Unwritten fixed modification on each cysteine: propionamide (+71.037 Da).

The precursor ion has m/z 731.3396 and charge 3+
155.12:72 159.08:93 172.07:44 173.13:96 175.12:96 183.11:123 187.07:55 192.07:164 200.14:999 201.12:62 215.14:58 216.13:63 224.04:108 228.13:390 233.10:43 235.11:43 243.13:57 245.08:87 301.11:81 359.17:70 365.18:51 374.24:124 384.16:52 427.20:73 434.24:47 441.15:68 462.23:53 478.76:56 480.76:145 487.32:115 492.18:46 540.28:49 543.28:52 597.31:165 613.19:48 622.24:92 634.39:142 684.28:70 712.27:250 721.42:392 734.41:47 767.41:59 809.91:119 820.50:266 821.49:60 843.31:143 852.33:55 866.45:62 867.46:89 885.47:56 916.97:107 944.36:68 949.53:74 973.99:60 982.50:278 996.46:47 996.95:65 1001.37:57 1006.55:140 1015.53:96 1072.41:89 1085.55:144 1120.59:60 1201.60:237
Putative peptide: CEHDGVMTGANGEVSFINIK
How sure: 99%
Explained intensity: 33%
Bonds covered: 14 of 19
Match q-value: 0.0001
Protein match: Eukaryotic translation initiation factor 3 subunit D (Eif3d, O70194)
Taxon: Mus musculus
Precursor neutral mass: 2190.997 Da
Residues whose order the peaks leave open: C1-H3, D4-G5, N18-K20
Matched peaks: 301.11 = NGE internal, 374.24 = y3, 441.15 = b3, 487.32 = y4, 492.18 = b9-H2O++, 613.19 = b5, 622.24 = b12++, 634.39 = y5, 684.28 = a6, 712.27 = b6, 721.42 = y6, 809.91 = y16-H2O++, 820.50 = y7, 843.31 = b7, 944.36 = b8, 949.53 = y8, 1001.37 = b9, 1006.55 = y9, 1072.41 = b10, 1120.59 = y10

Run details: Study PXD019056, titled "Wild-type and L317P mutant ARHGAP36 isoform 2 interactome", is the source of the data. The origin of the sample is Mus musculus. Sample details: strain: NIH-3T3; material: fibroblast cells; treatment: retroviral transduction of ARHGAP36-LAP; time: 24 hours after transduction; medium: DMEM with 10% calf serum; extract: LAP tandem affinity purification (anti-GFP and S-protein beads), on-bead digest. Digested with trypsin.